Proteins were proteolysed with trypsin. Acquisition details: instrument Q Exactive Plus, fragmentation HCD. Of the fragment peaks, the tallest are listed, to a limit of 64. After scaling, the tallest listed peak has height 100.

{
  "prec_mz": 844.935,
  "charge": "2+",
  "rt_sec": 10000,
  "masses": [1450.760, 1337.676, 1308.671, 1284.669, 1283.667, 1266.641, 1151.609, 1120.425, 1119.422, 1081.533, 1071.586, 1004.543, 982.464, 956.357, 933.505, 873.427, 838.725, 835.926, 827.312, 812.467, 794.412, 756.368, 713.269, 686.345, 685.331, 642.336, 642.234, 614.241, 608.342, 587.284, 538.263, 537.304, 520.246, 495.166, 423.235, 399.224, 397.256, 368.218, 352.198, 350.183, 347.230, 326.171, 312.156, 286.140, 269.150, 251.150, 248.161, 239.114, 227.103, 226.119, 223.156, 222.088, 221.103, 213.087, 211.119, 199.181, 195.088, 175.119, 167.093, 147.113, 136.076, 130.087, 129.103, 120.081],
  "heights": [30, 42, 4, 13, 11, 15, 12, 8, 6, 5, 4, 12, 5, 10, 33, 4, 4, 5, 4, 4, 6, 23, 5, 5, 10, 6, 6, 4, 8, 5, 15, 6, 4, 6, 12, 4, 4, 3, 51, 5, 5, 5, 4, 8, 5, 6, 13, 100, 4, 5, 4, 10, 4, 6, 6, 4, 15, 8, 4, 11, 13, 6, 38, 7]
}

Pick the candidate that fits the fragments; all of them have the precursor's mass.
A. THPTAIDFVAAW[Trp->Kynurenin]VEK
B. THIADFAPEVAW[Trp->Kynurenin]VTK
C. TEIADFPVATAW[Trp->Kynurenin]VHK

B, namely THIADFAPEVAW[Trp->Kynurenin]VTK. Compare the matched b and y ions: 4 for A, 20 for B and 3 for C.

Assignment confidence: very likely, 90%
Fragment matches: 147.113: y1, 248.161: y2, 347.230: y3, 537.304: y4, 608.342: y5, 933.505: y8, 1004.543: y9, 1151.609: y10, 1266.641: y11, 1337.676: y12, 1450.760: y13, 794.412: y14(2+), 239.114: b2, 352.198: b3, 423.235: b4, 538.263: b5, 685.331: b6, 756.368: b7, 982.464: b9, 1081.533: b10, 129.103: y1-H2O, 130.087: y1-NH3, 221.103: b2-H2O, 211.119: a2, 835.926: precursor-H2O(2+), 223.156: internal-HI-CO, 227.103: internal-PE, 251.150: internal-HI, 326.171: internal-PEV, 587.284: internal-PEVAW[Trp->Kynurenin], 120.081: imm F